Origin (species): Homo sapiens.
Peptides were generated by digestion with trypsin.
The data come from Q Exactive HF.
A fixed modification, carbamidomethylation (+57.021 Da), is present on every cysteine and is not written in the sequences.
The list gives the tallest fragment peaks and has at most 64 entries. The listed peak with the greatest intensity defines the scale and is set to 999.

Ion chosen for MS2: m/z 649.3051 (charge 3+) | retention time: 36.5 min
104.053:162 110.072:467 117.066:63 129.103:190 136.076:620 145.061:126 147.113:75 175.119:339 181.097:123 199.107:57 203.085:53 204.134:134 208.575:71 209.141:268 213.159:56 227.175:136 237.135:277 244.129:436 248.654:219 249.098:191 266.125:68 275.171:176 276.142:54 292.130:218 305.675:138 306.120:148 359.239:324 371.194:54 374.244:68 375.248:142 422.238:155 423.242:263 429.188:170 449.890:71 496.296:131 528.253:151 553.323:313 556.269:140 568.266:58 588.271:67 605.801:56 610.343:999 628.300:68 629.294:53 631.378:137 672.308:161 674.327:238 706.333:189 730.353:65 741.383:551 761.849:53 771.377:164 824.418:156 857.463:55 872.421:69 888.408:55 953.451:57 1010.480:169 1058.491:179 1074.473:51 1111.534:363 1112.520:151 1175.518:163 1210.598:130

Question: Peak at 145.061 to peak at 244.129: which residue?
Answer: Here the gap is 99.068, a match for valine (V) with its residue mass of 99.068.

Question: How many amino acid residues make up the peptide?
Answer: Its length is 18 residues.

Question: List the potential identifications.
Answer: {"SGVYQHVTGEM(+15.99)MGGHAIR": "near certain, 99%"}

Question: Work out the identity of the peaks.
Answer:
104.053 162 imm. M
110.072 467 imm. H
117.066 63 a2
129.103 190 ?
136.076 620 imm. Y
145.061 126 b2
147.113 75 ?
175.119 339 y1
181.097 123 ?
199.107 57 ?
203.085 53 ?
204.134 134 ?
208.575 71 ?
209.141 268 int. HV-28
213.159 56 ?
227.175 136 ?
237.135 277 int. HV
244.129 436 b3
248.654 219 y4^2
249.098 191 ?
266.125 68 int. QH
275.171 176 ?
276.142 54 ?
292.130 218 int. YQ
305.675 138 y6^2
306.120 148 ?
359.239 324 y3
371.194 54 y7^2
374.244 68 ?
375.248 142 ?
422.238 155 ?
423.242 263 ?
429.188 170 int. YQH
449.890 71 ?
496.296 131 y4
528.253 151 int. VYQH
553.323 313 y5
556.269 140 y11-64^2
568.266 58 y15^3
588.271 67 y11^2
605.801 56 ?
610.343 999 y6
628.300 68 ?
629.294 53 y12-17^2
631.378 137 ?
672.308 161 b6
674.327 238 y13-64^2
706.333 189 y13^2
730.353 65 ?
741.383 551 y7
761.849 53 y14-17^2
771.377 164 b7
824.418 156 y8-64
857.463 55 ?
872.421 69 b8
888.408 55 y8
953.451 57 ?
1010.480 169 y10-64
1058.491 179 b10
1074.473 51 y10
1111.534 363 y11-64
1112.520 151 ?
1175.518 163 y11
1210.598 130 y12-64